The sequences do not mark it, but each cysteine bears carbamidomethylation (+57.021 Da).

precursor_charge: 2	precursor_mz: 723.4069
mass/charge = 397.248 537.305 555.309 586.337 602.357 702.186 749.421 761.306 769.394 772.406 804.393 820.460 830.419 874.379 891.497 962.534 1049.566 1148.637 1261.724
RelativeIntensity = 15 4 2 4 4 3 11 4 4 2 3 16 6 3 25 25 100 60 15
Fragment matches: {"y10": 1049.566, "y11": 1148.637, "y8": 891.497, "y9": 962.534, "y7": 820.460, "y12": 1261.724, "b4": 397.248, "y6": 749.421, "b6-H2O": 537.305, "y5": 602.357}
Hits:
* SPIVSAAAFENLVK (confident, 99%)
PTMs: none; Theoretical neutral mass: 1444.7926 Da; Bond coverage: 8 of 13; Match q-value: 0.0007; Neutral mass: 1444.799 Da; Order taken from the database: S1-P2, E10-K14

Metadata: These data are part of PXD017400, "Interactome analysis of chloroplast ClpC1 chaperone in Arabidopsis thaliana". The sample analysed here came from Arabidopsis thaliana. Experimental condition: material: rosette leaf, StrepTactin affinity eluate. Proteins were proteolysed with trypsin. Acquired on Q Exactive.